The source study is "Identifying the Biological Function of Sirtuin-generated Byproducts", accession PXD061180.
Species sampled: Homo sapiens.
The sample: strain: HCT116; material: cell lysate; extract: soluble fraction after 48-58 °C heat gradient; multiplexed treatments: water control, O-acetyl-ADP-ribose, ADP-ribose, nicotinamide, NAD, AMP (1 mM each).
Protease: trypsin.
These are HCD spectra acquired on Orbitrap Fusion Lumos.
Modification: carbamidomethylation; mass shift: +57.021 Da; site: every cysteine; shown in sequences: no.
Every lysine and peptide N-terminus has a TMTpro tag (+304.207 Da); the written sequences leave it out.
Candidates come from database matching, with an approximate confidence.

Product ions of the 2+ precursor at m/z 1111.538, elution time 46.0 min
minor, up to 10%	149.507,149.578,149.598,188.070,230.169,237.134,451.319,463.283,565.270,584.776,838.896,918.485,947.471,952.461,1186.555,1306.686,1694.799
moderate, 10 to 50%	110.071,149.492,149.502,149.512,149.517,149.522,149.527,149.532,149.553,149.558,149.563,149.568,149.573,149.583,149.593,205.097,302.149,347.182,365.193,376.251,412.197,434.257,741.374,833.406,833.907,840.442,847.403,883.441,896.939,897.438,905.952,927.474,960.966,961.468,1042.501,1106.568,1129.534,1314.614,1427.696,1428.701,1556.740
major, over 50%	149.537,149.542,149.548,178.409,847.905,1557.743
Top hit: ASYDVSDSGQLEHVQPW
How sure: 99%
Mods: only the fixed ones; Molecular formula: C92[13C]7H145N23[15N]2O33; Calculated monoisotopic mass: 2221.0612 Da; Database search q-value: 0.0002; Source protein: ATP-dependent 6-phosphofructokinase, platelet type (PFKP, Q01813); Species: Homo sapiens; Neutral mass: 2221.061 Da; Residues the ladder does not order: Y3-D4
Explained peaks: 205.097 [y(1)+]; 302.149 [y(2)+]; 376.251 [b(1)+]; 463.283 [b(2)+]; 741.374 [b(4)+]; 840.442 [b(5)+]; 927.474 [b(6)+]; 1042.501 [b(7)+]; 1129.534 [b(8)+]; 1186.555 [b(9)+]; 1314.614 [b(10)+]; 1427.696 [b(11)+]; 1556.740 [b(12)+]; 847.403 [b(13)++]; 896.939 [b(14)++]; 960.966 [b(15)++]; 412.197 [y(3)-H2O+]; 838.896 [b(13)-NH3++]; 952.461 [b(15)-NH3++]; 365.193 [int. HVQ]; 110.071 [immonium H]; 1428.701 [b(11)+ 13C]; 1557.743 [b(12)+ 13C]